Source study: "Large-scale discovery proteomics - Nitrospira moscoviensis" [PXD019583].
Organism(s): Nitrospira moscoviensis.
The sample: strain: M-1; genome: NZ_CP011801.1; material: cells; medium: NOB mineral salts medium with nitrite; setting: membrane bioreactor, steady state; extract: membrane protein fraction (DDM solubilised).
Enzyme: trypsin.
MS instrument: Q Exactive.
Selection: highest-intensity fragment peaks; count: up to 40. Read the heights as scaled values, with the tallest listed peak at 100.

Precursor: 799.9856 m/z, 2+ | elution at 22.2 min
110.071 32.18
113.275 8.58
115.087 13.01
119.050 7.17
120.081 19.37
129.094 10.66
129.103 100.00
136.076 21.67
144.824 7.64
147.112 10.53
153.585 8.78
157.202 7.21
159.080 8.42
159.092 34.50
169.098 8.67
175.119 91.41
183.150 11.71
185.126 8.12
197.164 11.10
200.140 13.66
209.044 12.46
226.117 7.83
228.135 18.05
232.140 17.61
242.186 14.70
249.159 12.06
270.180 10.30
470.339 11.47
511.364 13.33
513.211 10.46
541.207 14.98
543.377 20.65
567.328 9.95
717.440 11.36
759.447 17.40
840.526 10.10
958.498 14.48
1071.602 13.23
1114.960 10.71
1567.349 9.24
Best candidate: KLVGILTDTDIVRR
P(correct): 0.90
PTMs: none; Molecular formula: C70H127N21O21; Monoisotopic mass: 1597.9515 Da; Taxon: Nitrospira moscoviensis; Observed mass: 1597.957 Da
Matched peaks:
110.071 32.18 unassigned
113.275 8.58 unassigned
115.087 13.01 unassigned
119.050 7.17 unassigned
120.081 19.37 unassigned
129.094 10.66 unassigned
129.103 100.00 unassigned
136.076 21.67 unassigned
144.824 7.64 unassigned
147.112 10.53 unassigned
153.585 8.78 unassigned
157.202 7.21 unassigned
159.080 8.42 unassigned
159.092 34.50 unassigned
169.098 8.67 unassigned
175.119 91.41 y1
183.150 11.71 unassigned
185.126 8.12 unassigned
197.164 11.10 unassigned
200.140 13.66 unassigned
209.044 12.46 unassigned
226.117 7.83 unassigned
228.135 18.05 unassigned
232.140 17.61 unassigned
242.186 14.70 b2
249.159 12.06 unassigned
270.180 10.30 internal-LVG
470.339 11.47 unassigned
511.364 13.33 b5
513.211 10.46 unassigned
541.207 14.98 unassigned
543.377 20.65 y4
567.328 9.95 unassigned
717.440 11.36 unassigned
759.447 17.40 y6
840.526 10.10 b8
958.498 14.48 y8-NH3
1071.602 13.23 unassigned
1114.960 10.71 unassigned
1567.349 9.24 unassigned